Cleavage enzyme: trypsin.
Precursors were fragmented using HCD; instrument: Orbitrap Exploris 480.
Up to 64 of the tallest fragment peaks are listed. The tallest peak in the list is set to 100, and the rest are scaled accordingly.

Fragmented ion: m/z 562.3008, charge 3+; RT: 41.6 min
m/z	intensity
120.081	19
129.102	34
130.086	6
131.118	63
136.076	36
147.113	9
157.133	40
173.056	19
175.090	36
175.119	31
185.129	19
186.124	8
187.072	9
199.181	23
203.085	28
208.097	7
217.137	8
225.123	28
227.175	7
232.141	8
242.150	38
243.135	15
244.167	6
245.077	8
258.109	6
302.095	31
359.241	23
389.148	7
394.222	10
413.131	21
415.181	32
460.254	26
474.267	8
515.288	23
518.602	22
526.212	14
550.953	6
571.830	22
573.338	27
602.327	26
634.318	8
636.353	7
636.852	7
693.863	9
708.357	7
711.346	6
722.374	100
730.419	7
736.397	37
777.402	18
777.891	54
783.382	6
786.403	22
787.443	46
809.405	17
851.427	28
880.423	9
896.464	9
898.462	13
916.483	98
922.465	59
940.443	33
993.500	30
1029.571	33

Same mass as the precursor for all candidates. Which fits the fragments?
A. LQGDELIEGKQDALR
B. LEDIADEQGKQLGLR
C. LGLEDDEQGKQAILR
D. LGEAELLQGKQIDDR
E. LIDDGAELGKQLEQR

A = LQGDELIEGKQDALR.

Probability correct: 99%
Peak annotations: {"y1": 175.119, "y3": 359.241, "y4": 474.267, "y5": 602.327, "y6": 730.419, "y7": 787.443, "y7 2+": 394.222, "y8": 916.483, "y9": 1029.571, "y9 2+": 515.288, "y10 2+": 571.830, "y11 2+": 636.353, "y12 2+": 693.863, "y13 2+": 722.374, "y14 2+": 786.403, "b2": 242.150, "b8": 898.462, "y14-H2O 2+": 777.402, "y14-NH3 2+": 777.891, "b2-NH3": 225.123, "b5-NH3": 526.212, "internal-AL-CO": 157.133, "internal-GD": 173.056, "internal-AL": 185.129, "internal-GK": 186.124, "internal-EG": 187.072, "internal-LI-CO": 199.181, "internal-LI": 227.175, "internal-EL": 243.135, "internal-DE": 245.077, "internal-GDEL": 415.181, "y11 2+ M+1": 636.852}
Probably co-isolated: MAADYLVEGR/2 at m/z 562.77, with b2 203.085, y2 232.141, b4 389.148, y4 460.254, y5 573.338, y6 736.397, y7 851.427, y8 922.465, y9 993.500